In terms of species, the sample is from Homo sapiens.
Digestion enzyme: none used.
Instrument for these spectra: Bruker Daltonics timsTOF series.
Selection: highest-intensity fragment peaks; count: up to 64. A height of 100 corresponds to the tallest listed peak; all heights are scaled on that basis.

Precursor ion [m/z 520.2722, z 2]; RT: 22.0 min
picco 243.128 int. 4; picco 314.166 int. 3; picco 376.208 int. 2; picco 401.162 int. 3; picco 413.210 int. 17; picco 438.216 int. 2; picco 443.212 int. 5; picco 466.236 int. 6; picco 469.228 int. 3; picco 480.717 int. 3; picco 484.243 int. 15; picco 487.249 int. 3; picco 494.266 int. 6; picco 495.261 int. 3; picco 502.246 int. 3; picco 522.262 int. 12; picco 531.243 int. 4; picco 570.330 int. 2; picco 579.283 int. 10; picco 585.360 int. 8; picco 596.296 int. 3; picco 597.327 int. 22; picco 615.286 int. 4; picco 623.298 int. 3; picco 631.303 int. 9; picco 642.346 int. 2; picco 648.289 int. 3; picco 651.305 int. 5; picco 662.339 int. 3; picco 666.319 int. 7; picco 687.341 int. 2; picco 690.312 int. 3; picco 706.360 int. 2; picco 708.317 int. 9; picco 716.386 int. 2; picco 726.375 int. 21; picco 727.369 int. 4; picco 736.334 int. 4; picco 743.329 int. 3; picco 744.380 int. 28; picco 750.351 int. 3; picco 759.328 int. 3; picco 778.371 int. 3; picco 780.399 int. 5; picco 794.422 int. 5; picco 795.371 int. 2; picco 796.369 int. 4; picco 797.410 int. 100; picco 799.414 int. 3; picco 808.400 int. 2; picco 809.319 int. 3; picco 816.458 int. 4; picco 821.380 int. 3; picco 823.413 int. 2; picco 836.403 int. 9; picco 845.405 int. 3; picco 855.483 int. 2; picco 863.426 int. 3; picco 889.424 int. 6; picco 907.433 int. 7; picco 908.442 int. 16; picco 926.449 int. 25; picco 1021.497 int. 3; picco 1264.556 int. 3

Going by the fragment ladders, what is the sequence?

The 2+ precursor ion, m/z 520.2722, has neutral mass 1038.530 Da.

y series, C-terminal residue first, counted from water plus a proton (19.018):
y(n) 413.210: +394.192 = residues not identified by this step
y(n) 484.243: +71.033 = A
y(n) 597.327: +113.084 = L/I
y(n) 726.375: +129.048 = E
y(n) 797.410: +71.035 = A
y(n) 926.449: +129.039 = E
Final y -> MH+: 113.09 = L/I

b ladder as read from the N-terminus, with a proton (1.007) as the base:
b2 243.128: +242.121 = a gap (could be E + L/I, or K + N, or N + Q, in either order)
b3 314.166: +71.038 = A
b4 443.212: +129.046 = E
b(n) 908.442: +465.230 = residues not identified by this step
Delta (MH+ - H2O - last b): 113.08 = L/I

Between the cleavages of b 908.442 and y 413.210, by the precursor mass: 281.11 = residues not identified by this step

So far the sequence reads LEAELA[281.11]L, with masses in place of the unread parts. Mass does not tell L from I, so L stands for either.

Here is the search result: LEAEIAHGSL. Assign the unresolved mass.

The gap of 281.11 is HGS, calculated 281.112.
Calculated mass 1038.535 Da; observed 1038.530 Da.

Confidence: 99%
What each peak is: 243.128: b2, 314.166: b3, 413.210: y4, 443.212: b4, 466.236: y5-H2O, 484.243: y5, 597.327: y6, 726.375: y7, 727.369: y7 M+1, 797.410: y8, 908.442: b9, 926.449: y9